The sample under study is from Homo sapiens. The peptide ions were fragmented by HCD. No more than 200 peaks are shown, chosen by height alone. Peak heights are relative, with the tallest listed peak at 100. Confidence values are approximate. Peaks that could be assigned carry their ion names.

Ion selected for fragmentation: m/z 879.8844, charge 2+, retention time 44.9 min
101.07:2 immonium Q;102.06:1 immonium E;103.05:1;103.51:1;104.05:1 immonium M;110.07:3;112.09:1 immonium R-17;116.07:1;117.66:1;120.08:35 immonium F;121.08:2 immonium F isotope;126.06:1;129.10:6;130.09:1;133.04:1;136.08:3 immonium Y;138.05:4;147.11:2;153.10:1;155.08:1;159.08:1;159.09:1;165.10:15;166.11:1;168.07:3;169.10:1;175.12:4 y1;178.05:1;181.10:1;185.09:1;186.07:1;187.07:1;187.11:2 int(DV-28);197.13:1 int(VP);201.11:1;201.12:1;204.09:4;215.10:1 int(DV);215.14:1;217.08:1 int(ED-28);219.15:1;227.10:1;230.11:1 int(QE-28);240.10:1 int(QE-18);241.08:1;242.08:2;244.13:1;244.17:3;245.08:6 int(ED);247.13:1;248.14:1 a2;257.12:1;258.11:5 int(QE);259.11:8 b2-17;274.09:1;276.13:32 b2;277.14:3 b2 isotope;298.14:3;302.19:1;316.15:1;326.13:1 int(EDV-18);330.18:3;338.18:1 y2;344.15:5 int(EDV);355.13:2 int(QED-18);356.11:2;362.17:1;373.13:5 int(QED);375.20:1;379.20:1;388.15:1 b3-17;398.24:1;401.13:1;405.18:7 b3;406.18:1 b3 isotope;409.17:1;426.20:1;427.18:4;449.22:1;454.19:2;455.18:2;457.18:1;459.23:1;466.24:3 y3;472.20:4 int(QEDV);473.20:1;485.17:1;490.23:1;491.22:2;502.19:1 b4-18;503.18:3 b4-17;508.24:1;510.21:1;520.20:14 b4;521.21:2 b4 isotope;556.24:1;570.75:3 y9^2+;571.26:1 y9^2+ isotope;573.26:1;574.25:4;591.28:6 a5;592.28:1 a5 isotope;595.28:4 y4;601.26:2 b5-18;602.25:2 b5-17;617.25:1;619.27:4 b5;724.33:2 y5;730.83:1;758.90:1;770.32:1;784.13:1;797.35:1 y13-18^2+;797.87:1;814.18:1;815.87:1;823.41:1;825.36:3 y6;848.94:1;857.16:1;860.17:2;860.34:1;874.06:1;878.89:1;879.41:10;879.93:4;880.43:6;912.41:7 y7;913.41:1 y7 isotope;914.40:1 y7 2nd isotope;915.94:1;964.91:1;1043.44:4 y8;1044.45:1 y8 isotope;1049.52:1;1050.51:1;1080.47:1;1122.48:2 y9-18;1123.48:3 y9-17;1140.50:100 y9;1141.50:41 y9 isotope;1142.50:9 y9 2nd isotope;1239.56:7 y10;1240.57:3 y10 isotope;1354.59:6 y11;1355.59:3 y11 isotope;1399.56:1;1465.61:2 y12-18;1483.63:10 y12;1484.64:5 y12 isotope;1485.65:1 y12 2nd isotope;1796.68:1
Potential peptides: {"FQEDVPMSTEEQYR": 0.99}
Mods: none; Formula: C75H111N19O28S; Calculated mass: 1757.7567 Da; Share of listed intensity explained: 75%; Backbone bonds with an ion: 12 of 13; Source protein: EF-hand domain-containing protein 1 (EFHC1, Q5JVL4); Location: 103-116; Observed mass: 1757.754 Da; Order not shown by the fragments: F1-Q2